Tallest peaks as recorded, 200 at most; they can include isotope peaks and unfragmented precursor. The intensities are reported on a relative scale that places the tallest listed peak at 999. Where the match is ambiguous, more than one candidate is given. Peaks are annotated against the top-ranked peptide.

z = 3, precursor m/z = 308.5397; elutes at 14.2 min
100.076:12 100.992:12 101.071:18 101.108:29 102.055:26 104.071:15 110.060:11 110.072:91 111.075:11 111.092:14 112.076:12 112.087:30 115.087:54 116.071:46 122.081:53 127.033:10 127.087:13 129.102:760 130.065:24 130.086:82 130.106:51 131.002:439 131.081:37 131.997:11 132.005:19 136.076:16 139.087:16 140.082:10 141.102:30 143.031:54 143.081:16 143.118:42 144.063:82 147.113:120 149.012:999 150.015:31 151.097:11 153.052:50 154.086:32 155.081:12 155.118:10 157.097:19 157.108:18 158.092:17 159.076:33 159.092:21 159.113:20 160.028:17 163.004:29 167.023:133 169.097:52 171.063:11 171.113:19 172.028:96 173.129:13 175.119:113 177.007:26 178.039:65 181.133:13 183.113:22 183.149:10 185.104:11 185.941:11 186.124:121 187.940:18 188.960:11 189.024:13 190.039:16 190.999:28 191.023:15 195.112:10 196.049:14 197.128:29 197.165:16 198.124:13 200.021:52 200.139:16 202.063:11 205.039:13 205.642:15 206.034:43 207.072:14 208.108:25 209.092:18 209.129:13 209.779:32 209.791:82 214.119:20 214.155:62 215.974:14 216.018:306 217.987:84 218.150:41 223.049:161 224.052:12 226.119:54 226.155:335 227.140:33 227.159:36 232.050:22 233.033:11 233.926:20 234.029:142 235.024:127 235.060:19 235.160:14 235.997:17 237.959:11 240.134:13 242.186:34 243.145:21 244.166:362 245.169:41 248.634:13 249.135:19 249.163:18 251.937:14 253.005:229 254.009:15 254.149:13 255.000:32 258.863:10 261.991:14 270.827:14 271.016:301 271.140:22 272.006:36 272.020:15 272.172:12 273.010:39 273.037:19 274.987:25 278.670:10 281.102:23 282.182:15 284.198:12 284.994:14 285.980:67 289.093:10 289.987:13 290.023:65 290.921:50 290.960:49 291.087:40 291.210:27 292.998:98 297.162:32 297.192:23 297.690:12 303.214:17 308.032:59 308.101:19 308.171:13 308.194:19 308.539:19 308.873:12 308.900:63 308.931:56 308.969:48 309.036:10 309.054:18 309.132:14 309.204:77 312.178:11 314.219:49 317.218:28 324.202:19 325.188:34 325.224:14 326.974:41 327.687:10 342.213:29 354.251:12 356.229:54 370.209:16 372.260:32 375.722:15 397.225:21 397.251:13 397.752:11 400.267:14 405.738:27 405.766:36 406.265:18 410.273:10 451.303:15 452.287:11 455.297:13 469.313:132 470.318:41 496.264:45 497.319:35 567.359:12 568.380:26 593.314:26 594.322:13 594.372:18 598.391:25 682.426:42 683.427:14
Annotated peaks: 147.113: y1, 244.166: y2, 372.260: y3, 469.313: y4, 235.160: y4++, 568.380: y5, 682.426: y6, 405.766: y7++, 242.186: b2, 356.229: b3, 455.297: b4, 129.102: y1-H2O, 130.086: y1-NH3, 226.155: y2-H2O, 227.140: y2-NH3, 354.251: y3-H2O, 451.303: y4-H2O, 452.287: y4-NH3, 397.251: y7-NH3++, 308.539: precursor+++, 101.108: immonium K, 130.106: y1-H2O isotope, 227.159: y2-H2O isotope, 245.169: y2 isotope, 308.873: precursor+++ isotope, 397.752: y7-NH3++ isotope, 406.265: y7++ isotope, 470.318: y4 isotope, 683.427: y6 isotope
Call: LKNVPKPK 0.90
PTMs: none
Matched intensity: 25%
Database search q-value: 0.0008
Neutral mass: 922.597 Da
Order taken from the database: none

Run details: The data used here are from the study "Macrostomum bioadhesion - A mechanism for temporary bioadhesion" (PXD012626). The sample originates from Macrostomum lignano. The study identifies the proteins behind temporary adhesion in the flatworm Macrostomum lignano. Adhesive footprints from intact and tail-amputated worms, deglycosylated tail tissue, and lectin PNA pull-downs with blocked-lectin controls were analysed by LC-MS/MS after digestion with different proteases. Sample details: strain: DV1. Cleavage enzyme: trypsin. Data were collected with HCD fragmentation on Q Exactive.